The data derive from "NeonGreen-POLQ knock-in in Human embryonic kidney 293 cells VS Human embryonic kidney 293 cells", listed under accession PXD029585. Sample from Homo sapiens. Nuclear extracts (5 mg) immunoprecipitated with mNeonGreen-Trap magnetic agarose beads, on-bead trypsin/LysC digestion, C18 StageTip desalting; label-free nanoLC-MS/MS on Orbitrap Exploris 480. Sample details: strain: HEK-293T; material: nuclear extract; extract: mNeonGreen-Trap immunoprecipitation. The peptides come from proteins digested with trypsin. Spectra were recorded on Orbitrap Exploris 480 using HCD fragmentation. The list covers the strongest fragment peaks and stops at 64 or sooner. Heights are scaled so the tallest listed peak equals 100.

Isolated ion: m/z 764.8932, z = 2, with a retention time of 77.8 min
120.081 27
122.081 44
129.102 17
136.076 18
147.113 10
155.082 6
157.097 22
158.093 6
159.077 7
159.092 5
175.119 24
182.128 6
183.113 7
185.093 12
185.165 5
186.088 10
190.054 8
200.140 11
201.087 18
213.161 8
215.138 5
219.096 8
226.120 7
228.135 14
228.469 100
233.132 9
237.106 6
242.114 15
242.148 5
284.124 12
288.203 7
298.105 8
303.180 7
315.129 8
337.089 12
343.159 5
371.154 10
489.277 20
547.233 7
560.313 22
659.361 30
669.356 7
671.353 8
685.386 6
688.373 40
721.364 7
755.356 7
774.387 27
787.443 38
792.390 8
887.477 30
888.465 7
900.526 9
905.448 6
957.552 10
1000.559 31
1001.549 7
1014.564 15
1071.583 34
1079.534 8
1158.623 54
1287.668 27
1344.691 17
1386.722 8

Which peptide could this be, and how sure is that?
SPGESALLDGWLQR [high]

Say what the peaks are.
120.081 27 ?
122.081 44 ?
129.102 17 ?
136.076 18 ?
147.113 10 ?
155.082 6 ?
157.097 22 a2
158.093 6 y1-NH3
159.077 7 ?
159.092 5 imm(W)
175.119 24 y1
182.128 6 ?
183.113 7 ?
185.093 12 b2
185.165 5 ?
186.088 10 ?
190.054 8 ?
200.140 11 ?
201.087 18 ?
213.161 8 ?
215.138 5 ?
219.096 8 ?
226.120 7 ?
228.135 14 ?
228.469 100 ?
233.132 9 ?
237.106 6 ?
242.114 15 b3
242.148 5 ?
284.124 12 int. PGE
288.203 7 ?
298.105 8 ?
303.180 7 y2
315.129 8 ?
337.089 12 ?
343.159 5 a4
371.154 10 b4
489.277 20 ?
547.233 7 ?
560.313 22 ?
659.361 30 y5
669.356 7 ?
671.353 8 ?
685.386 6 ?
688.373 40 ?
721.364 7 y13 2+
755.356 7 ?
774.387 27 y6
787.443 38 ?
792.390 8 ?
887.477 30 y7
888.465 7 ?
900.526 9 ?
905.448 6 ?
957.552 10 ?
1000.559 31 y8
1001.549 7 ?
1014.564 15 ?
1071.583 34 y9
1079.534 8 ?
1158.623 54 y10
1287.668 27 y11
1344.691 17 y12
1386.722 8 ?

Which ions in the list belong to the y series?
y1, y2, y5, y6, y7, y8, y9, y10, y11, y12 and y13.